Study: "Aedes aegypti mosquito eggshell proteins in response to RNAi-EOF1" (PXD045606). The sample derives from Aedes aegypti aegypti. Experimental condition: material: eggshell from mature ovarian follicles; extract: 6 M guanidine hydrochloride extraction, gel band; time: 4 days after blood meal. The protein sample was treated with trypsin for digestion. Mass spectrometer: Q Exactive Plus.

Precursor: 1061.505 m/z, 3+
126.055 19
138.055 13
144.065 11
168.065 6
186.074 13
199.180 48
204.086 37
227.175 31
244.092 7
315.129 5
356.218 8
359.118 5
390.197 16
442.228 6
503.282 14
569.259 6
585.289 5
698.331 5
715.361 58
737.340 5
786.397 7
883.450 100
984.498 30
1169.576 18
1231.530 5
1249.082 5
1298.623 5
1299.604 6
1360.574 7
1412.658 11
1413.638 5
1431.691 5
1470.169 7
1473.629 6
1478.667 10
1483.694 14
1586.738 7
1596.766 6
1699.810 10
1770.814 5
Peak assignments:
y3 +NEK	390.20
y4 +I	503.28
y6 +PD	715.36
y7 +A	786.40
y8 +P	883.45
y8^2	442.23
y9 +T	984.50
y11 +GQ	1169.58
y12 +E	1298.62
y13 +N	1412.66
y14 +A	1483.69
y15 +I	1596.77
y23^2	1249.08
y24^2 +T	1299.60
y27^2 +END	1478.67
b2 +LL	227.18
b3 +E	356.22
b5 +ND	585.29
b14	1586.74
b15 +I	1699.81
y6-NH3	698.33
y27-NH3^2	1470.17
a2	199.18
int. EN	244.09
int. ANE	315.13
int. END	359.12
int. PDINE	569.26
Best candidate: LLENDTGFTETHEVIANEGQTPAPDINEK
Certainty: confident
Chemical formula: C136H212N36O52 | Calculated mass: 3181.5051 Da | Matched intensity: 77% | Protein match: Ubiquitin carboxyl-terminal hydrolase (AaeL_AAEL012807, Q16L08) | Measured neutral mass: 3181.493 Da | Residues whose order the peaks leave open: N4-D5, G7-V14, G19-Q20, P24-D25, N27-K29